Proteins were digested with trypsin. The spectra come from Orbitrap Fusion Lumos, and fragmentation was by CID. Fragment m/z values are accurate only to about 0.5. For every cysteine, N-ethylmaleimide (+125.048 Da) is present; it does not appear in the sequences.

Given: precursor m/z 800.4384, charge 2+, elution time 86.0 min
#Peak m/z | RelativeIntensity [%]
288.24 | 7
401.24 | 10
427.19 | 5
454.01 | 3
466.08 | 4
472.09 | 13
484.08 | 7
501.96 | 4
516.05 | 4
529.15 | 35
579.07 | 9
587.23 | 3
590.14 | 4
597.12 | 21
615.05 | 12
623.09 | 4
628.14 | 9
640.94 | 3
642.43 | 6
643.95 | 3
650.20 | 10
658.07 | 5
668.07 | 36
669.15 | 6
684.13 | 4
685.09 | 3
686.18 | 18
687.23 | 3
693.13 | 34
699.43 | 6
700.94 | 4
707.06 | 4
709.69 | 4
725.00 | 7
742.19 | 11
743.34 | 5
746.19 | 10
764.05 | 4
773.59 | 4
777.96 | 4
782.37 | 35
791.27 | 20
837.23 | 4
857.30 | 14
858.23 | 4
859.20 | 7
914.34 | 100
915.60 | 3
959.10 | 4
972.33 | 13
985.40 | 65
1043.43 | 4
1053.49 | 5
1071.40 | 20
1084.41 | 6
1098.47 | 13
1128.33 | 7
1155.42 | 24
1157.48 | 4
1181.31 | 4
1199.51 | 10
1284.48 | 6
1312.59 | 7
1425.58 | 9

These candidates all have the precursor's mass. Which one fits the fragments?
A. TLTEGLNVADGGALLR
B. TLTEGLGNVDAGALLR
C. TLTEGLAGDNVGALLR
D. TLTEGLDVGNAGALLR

Chosen: C (TLTEGLAGDNVGALLR). For the b and y ions, the match counts are 18 for A, 17 for B, 23 for C and 17 for D.

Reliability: 99%
Annotated peaks:
| m/z | ion |
|---|---|
| 401.24 | y3 |
| 472.09 | y4 |
| 529.15 | y5 |
| 628.14 | y6 |
| 742.19 | y7 |
| 857.30 | y8 |
| 914.34 | y9 |
| 985.40 | y10 |
| 1098.47 | y11 |
| 1155.42 | y12 |
| 693.13 | y14^2 |
| 501.96 | b5 |
| 615.05 | b6 |
| 686.18 | b7 |
| 858.23 | b9 |
| 972.33 | b10 |
| 1071.40 | b11 |
| 1128.33 | b12 |
| 1199.51 | b13 |
| 1312.59 | b14 |
| 1425.58 | b15 |
| 427.19 | b4-H2O |
| 484.08 | b5-H2O |
| 597.12 | b6-H2O |
| 668.07 | b7-H2O |
| 1053.49 | b11-H2O |
| 587.23 | a6 |
| 1043.43 | a11 |
| 791.27 | precursor-H2O^2 |
| 687.23 | b7 isotope |